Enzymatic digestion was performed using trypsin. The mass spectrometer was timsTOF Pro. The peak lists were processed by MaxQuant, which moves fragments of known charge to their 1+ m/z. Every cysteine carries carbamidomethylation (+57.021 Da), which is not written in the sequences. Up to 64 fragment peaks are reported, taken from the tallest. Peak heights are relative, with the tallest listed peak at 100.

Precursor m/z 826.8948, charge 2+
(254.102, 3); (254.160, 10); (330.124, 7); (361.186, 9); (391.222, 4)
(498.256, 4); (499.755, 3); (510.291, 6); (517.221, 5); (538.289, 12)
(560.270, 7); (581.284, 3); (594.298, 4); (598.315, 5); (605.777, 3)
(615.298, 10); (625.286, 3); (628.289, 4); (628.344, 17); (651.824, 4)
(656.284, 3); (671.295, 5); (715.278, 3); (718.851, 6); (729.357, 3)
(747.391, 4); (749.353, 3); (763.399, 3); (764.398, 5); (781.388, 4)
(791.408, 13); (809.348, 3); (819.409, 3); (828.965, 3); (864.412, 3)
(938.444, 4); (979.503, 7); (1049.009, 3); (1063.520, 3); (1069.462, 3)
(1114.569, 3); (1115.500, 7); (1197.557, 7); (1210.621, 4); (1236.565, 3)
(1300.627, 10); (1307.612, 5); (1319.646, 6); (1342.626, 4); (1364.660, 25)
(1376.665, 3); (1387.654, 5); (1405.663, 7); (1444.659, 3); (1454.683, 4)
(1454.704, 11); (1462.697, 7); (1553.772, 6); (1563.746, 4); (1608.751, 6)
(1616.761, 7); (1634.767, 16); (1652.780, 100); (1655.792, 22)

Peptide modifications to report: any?
No.

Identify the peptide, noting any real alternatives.
RPHFPQFSYSASGTA (firm, 99%)

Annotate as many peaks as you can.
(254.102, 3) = ?; (254.160, 10) = b2; (330.124, 7) = ?; (361.186, 9) = ?; (391.222, 4) = b3
(498.256, 4) = ?; (499.755, 3) = ?; (510.291, 6) = a4; (517.221, 5) = ?; (538.289, 12) = b4
(560.270, 7) = ?; (581.284, 3) = ?; (594.298, 4) = ?; (598.315, 5) = ?; (605.777, 3) = ?
(615.298, 10) = b10-H2O^2; (625.286, 3) = ?; (628.289, 4) = ?; (628.344, 17) = ?; (651.824, 4) = ?
(656.284, 3) = y7; (671.295, 5) = ?; (715.278, 3) = ?; (718.851, 6) = ?; (729.357, 3) = ?
(747.391, 4) = ?; (749.353, 3) = ?; (763.399, 3) = b6; (764.398, 5) = ?; (781.388, 4) = ?
(791.408, 13) = ?; (809.348, 3) = ?; (819.409, 3) = ?; (828.965, 3) = ?; (864.412, 3) = ?
(938.444, 4) = ?; (979.503, 7) = b8-H2O; (1049.009, 3) = ?; (1063.520, 3) = ?; (1069.462, 3) = ?
(1114.569, 3) = ?; (1115.500, 7) = y11; (1197.557, 7) = ?; (1210.621, 4) = ?; (1236.565, 3) = ?
(1300.627, 10) = b11-H2O; (1307.612, 5) = ?; (1319.646, 6) = ?; (1342.626, 4) = ?; (1364.660, 25) = ?
(1376.665, 3) = ?; (1387.654, 5) = b12-H2O; (1405.663, 7) = b12; (1444.659, 3) = b13-H2O; (1454.683, 4) = ?
(1454.704, 11) = ?; (1462.697, 7) = b13; (1553.772, 6) = ?; (1563.746, 4) = b14; (1608.751, 6) = ?
(1616.761, 7) = ?; (1634.767, 16) = ?; (1652.780, 100) = precursor; (1655.792, 22) = ?

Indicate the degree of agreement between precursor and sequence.
Theoretical m/z = 826.8944, thus error = +0.4 ppm.

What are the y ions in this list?
y7 and y11.

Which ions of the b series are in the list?
b2, b3, b4, b6, b12, b13 and b14.

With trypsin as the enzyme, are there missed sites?
None were missed.